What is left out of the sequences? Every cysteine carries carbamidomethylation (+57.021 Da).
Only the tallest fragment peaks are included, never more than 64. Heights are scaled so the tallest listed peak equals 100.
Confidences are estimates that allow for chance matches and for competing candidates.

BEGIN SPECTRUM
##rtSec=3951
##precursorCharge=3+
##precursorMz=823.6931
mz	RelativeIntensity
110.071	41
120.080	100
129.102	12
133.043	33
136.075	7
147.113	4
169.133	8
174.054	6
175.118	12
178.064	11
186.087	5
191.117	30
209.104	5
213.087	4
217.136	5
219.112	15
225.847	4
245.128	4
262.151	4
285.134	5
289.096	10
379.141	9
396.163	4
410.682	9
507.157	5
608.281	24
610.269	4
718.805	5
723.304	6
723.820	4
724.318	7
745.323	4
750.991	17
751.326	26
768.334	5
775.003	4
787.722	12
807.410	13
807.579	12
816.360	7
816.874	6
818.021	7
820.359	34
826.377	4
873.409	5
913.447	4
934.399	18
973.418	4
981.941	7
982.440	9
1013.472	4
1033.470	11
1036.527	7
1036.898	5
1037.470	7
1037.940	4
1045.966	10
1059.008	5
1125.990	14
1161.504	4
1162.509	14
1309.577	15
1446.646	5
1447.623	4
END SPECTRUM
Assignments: y1 +R = 175.118; y2 +S = 262.151; y5 +CSV = 608.281; y6 +D = 723.304; y7 +P = 820.359; y7++ = 410.682; y8 +N = 934.399; y9 +V = 1033.470; y10 +E = 1162.509; y11 +F = 1309.577; y12 +H = 1446.646; y12++ = 723.820; y14++ +NA = 816.360; y16++ +W(diox)L = 981.941; y17++ +Q = 1045.966; y18++ +C = 1125.990; y18+++ = 750.991; y19++ +A = 1161.504; b2 +FA = 219.112; b3 +C = 379.141; b11++ = 718.805; b12++ +V = 768.334; y2-NH3 = 245.128; y16-NH3++ = 973.418; y17-NH3++ = 1037.470; a2 = 191.117; p-NH3+++ = 818.021; internal NA = 186.087; internal AH = 209.104; internal PD = 213.087; internal HF = 285.134; internal CQ = 289.096; imm(H) = 110.071; imm(F) = 120.080; imm(C(cam)) = 133.043; y12++ isotope = 724.318; y18+++ isotope = 751.326; y16++ isotope = 982.440
Rank 1: FACQW(diox)LNAHFEVNPDCSVSR
Confidence: fairly confident
Elemental formula: C106H153N31O34S2; Error: -2.5 ppm; Cleavages seen: 15 of 19; Source protein: AT-rich interactive domain-containing protein 2 (ARID2, Q68CP9); Taxon: Homo sapiens; Neutral mass: 2468.057 Da

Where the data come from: Sample organism: Homo sapiens. Sample details: strain: Expi293F; material: purified recombinant PBAF complex bound to acetylated nucleosome; treatment: DSS cross-linking with ADP-BeF3. The digest was prepared with trypsin. Note that the data were acquired on Q Exactive with HCD fragmentation.